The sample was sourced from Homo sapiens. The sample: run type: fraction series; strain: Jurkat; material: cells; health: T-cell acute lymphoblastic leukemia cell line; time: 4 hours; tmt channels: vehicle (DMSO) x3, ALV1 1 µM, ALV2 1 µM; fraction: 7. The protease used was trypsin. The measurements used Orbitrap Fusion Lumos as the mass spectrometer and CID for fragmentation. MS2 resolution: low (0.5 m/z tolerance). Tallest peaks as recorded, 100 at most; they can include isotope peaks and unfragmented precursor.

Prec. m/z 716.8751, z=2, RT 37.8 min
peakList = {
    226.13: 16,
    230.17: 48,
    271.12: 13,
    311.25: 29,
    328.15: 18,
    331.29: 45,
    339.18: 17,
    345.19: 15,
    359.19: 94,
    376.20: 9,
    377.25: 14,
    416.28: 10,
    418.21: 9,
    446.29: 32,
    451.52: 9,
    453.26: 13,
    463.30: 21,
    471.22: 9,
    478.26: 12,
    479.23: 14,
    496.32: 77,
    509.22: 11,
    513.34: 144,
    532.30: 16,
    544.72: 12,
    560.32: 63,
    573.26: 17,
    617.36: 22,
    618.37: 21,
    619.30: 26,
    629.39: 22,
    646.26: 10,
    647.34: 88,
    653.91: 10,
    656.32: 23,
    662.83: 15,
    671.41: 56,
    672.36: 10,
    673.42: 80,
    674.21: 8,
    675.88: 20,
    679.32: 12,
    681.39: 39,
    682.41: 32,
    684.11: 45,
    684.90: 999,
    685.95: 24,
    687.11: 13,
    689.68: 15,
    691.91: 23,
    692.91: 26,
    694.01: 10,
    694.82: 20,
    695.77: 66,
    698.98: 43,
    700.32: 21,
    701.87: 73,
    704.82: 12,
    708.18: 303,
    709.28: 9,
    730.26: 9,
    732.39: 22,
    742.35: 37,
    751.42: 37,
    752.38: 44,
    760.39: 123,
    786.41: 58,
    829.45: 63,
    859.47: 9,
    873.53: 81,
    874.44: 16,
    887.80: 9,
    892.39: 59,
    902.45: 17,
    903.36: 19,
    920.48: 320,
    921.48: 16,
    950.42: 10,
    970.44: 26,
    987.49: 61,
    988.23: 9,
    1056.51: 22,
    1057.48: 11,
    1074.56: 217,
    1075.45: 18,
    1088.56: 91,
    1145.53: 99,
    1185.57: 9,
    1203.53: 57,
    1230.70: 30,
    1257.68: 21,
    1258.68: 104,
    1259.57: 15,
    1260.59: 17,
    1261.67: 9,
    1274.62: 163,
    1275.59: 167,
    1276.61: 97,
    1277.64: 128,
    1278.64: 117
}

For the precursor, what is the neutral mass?
It is 1431.736 Da, since (m/z − 1.00728) × 2 gives that value.

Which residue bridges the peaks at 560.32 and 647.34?
A residue mass of 87.03, that of serine (S), matches the observed gap of 87.02.

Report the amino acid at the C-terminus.
Arginine, symbol R.

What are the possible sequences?
[TMT6plex]-ESNSLC[Carbamidomethyl]PAGIR - high, 99%

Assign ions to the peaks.
b6 at 920.48, parent-H2O^2 at 708.18, y10 at 1074.56, y5 at 513.34, b5 at 760.39, b10 at 1258.68, b9 at 1145.53, b1 at 359.19, b8 at 1088.56, b4 at 647.34, y8 at 873.53, y6 at 673.42, y5-NH3 at 496.32, b3 at 560.32, y9 at 987.49, y7 at 786.41, a1 at 331.29, b5-H2O at 742.35, b2 at 446.29, a10 at 1230.70, y9-NH3 at 970.44, a4 at 619.30, y6-NH3 at 656.32, a5 at 732.39, b4-H2O at 629.39, y10-H2O at 1056.51, y10 isotope at 1075.45, b6 isotope at 921.48, y8 isotope at 874.44, b10 isotope at 1259.57, y10-H2O isotope at 1057.48

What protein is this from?
Ubiquitin carboxyl-terminal hydrolase 24 (USP24, Q9UPU5), residues 1357 to 1367.

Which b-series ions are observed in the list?
b1, b2, b3, b4, b5, b6, b8, b9 and b10.

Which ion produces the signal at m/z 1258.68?
That's b10 at m/z 1258.68, in other words the first 10 residues (ESNSLCPAGI), charge 1+.